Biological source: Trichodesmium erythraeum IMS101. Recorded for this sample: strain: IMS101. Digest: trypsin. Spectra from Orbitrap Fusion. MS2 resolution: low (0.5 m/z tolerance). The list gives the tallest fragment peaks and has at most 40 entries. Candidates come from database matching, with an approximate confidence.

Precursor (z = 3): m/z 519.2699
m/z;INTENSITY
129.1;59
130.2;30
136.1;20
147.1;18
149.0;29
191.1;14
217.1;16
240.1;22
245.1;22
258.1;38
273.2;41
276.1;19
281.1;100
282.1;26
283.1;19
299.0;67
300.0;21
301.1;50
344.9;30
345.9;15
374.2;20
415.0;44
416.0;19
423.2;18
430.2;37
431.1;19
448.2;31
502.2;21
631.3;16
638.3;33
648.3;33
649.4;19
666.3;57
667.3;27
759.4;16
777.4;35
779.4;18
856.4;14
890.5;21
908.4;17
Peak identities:
129.1 y1-H2O
136.1 immonium Y
147.1 y1
258.1 y2-H2O
273.2 a2
276.1 y2
301.1 b2
423.2 y3
430.2 b3-H2O
448.2 b3
502.2 y4-H2O
631.3 y5-NH3
648.3 y5
666.3 b5
667.3 b5 iso1
759.4 y6-H2O
777.4 y6
779.4 b6
890.5 y7
908.4 b7
Interpretation: HYFAFLEKPFEK 99%
Modified residues: none
Formula: C78H106N16O18
Theoretical neutral mass: 1554.7871 Da
Precursor error: +0.5 ppm
Backbone bonds with an ion: 8 of 11
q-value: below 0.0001
Species: Trichodesmium erythraeum
Residues the ladder does not order: H1-Y2, A4-F5, K8-P9